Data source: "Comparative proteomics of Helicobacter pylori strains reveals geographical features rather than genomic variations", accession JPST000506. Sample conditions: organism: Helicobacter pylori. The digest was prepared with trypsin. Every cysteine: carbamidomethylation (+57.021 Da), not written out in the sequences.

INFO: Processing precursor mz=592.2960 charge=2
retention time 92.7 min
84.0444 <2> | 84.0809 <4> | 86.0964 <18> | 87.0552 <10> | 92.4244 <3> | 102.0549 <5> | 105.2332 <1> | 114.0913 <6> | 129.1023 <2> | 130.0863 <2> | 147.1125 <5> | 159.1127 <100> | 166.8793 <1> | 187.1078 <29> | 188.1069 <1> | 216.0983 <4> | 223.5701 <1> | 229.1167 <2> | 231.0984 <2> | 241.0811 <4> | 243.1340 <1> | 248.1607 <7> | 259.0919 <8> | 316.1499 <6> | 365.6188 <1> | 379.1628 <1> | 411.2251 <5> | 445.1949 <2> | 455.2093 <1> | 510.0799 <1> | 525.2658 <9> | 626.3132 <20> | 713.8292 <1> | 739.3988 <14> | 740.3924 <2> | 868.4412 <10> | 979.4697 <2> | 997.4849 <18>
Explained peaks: 147.1125: y1 +K | 248.1607: y2 +T | 411.2251: y3 +Y | 525.2658: y4 +N | 626.3132: y5 +T | 739.3988: y6 +I | 868.4412: y7 +E | 997.4849: y8 +E | 187.1078: b2 +SV | 316.1499: b3 +E | 445.1949: b4 +E | 129.1023: y1-H2O | 130.0863: y1-NH3 | 979.4697: y8-H2O | 159.1127: a2 | 216.0983: TN internal | 229.1167: VE internal | 231.0984: EE-CO internal | 241.0811: EE-H2O internal | 243.1340: EI internal | 259.0919: EE internal | 379.1628: TNY internal | 84.0444: Imm-E-H2O | 84.0809: Imm-K-NH3 | 86.0964: Imm-L/I | 87.0552: Imm-N | 102.0549: Imm-E
Best hit: SVEEITNYTK [99%]
Chemical formula: C51H82N12O20
Monoisotopic mass: 1182.5768 Da
Matched intensity: 93%
Backbone bonds with an ion: 8 of 9
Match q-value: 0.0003
Precursor neutral mass: 1182.577 Da
Residues the ladder does not order: S1-V2